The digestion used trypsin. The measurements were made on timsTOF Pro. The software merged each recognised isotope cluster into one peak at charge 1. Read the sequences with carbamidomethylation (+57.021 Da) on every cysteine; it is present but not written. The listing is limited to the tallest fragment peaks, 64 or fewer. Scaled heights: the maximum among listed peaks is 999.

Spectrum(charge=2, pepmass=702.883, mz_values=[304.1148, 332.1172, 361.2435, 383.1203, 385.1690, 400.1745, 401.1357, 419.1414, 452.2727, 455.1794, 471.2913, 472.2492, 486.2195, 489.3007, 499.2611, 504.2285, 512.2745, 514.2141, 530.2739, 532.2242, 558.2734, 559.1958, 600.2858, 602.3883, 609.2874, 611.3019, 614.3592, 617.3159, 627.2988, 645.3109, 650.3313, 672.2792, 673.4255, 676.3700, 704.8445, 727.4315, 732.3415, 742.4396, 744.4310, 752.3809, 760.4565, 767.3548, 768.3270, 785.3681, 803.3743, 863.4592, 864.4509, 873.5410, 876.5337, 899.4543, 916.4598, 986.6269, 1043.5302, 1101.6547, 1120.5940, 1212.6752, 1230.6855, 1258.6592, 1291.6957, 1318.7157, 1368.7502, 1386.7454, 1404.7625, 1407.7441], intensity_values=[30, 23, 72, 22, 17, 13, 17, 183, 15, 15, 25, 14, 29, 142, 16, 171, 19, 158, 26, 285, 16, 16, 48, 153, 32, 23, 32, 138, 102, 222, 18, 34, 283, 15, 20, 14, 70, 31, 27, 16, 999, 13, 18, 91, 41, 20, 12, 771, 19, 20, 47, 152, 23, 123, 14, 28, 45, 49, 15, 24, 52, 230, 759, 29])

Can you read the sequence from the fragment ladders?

Converting the precursor at m/z 702.883 (2+) to neutral mass gives 1403.751 Da.

Here is the y series, read from the C-terminus and starting from water plus a proton (19.018):
y? 361.2435: +342.2257 = a gap that this step does not resolve
y? 489.3007: +128.0572 = Q
y? 602.3883: +113.0876 = L/I
y? 673.4255: +71.0372 = A
y? 760.4565: +87.0310 = S
y? 873.5410: +113.0845 = L/I
y? 986.6269: +113.0859 = L/I
y? 1101.6547: +115.0278 = D
y? 1230.6855: +129.0308 = E
From the final y ion to the full peptide (MH+): 174.07 = a gap consistent with S + S

b ladder from the N-terminus, baseline proton = 1.007:
b? 304.1148: +303.1075 = a gap that this step does not resolve
b? 419.1414: +115.0266 = D
b? 532.2242: +113.0828 = L/I
b? 645.3109: +113.0867 = L/I
b? 732.3415: +87.0306 = S
b? 803.3743: +71.0328 = A
b? 916.4598: +113.0855 = L/I
b? 1258.6592: +342.1994 = a mass that would fit R + W
Beyond the last b ion, up to the whole peptide (MH+, less water): 128.09 = K

The complement of y 361.2435 lies 214.14 from b 1258.6592: a mass that would fit L/I + T

That gives (174.07 Da)EDLLSALQ(214.14 Da)K; these steps do not settle the rest. Mass does not tell L from I, so L stands for either.

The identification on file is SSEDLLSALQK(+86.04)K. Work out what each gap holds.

The gap of 174.07 is SS, calculated 174.064.
The gap of 214.14 is K(+86.04), calculated 214.132.
Total: 1403.751 Da calculated, 1403.751 Da from the precursor.

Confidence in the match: highly likely
Peak labels: 304.1148 b3; 361.2435 y2; 401.1357 b4-H2O; 419.1414 b4; 471.2913 y3-H2O; 489.3007 y3; 504.2285 a5; 514.2141 b5-H2O; 532.2242 b5; 602.3883 y4; 617.3159 a6; 627.2988 b6-H2O; 645.3109 b6; 673.4255 y5; 732.3415 b7; 742.4396 y6-H2O; 760.4565 y6; 785.3681 b8-H2O; 803.3743 b8; 873.5410 y7; 916.4598 b9; 986.6269 y8; 1101.6547 y9; 1212.6752 y10-H2O; 1230.6855 y10; 1258.6592 b11; 1404.7625 p